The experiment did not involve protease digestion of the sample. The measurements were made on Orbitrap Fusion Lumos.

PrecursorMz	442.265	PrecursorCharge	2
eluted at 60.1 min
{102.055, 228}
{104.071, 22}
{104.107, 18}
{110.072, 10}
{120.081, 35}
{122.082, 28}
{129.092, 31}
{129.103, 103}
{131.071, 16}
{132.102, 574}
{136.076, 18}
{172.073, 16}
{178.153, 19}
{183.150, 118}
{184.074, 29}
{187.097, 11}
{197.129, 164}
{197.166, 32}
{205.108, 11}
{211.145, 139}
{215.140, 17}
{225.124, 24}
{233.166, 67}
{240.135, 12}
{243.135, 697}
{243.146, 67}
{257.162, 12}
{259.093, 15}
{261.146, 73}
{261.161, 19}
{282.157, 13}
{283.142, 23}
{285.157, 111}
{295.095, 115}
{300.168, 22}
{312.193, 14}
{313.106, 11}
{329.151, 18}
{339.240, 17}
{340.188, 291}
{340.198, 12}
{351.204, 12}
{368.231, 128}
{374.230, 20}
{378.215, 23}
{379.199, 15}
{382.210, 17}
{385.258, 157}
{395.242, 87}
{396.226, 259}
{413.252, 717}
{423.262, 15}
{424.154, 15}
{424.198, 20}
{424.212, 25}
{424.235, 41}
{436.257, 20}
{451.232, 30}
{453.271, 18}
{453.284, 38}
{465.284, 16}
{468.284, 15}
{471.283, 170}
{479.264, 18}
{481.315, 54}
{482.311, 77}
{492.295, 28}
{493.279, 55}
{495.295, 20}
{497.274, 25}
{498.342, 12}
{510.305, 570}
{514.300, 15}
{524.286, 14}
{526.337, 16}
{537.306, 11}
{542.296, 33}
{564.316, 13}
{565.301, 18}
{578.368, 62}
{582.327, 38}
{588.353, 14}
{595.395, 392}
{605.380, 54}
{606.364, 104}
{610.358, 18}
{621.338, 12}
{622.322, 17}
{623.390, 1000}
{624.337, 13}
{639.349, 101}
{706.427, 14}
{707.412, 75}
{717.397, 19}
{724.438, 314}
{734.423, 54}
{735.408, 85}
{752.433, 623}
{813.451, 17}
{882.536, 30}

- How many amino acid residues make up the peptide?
  It contains 8 residues.

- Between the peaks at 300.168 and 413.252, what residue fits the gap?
  The gap amounts to 113.084; the matching residue is leucine or isoleucine (L/I) at residue mass 113.084.

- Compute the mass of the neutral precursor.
  882.515 Da, i.e. (m/z − 1.00728) × 2.

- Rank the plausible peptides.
  KNGIPLEL
P(correct): 99%

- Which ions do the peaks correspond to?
  102.055 = imm E; 132.102 = y1; 172.073 = internal NG; 183.150 = internal IP-CO; 211.145 = internal IP; 243.135 = y2-H2O; 243.146 = b2; 261.146 = y2; 282.157 = b3-H2O; 283.142 = b3-NH3; 285.157 = internal NGI; 300.168 = b3; 340.188 = internal PLE; 374.230 = y3; 382.210 = internal NGIP; 385.258 = a4; 395.242 = b4-H2O; 396.226 = b4-NH3; 413.252 = b4; 453.271 = y4-H2O; 471.283 = y4; 482.311 = a5; 492.295 = b5-H2O; 493.279 = b5-NH3; 510.305 = b5; 595.395 = a6; 605.380 = b6-H2O; 606.364 = b6-NH3; 623.390 = b6; 724.438 = a7; 734.423 = b7-H2O; 735.408 = b7-NH3; 752.433 = b7

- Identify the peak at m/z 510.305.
  The identity of the m/z 510.305 peak is b5: the first 5 residues (KNGIP), charge 1+.

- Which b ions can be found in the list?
  b2, b3, b4, b5, b6 and b7.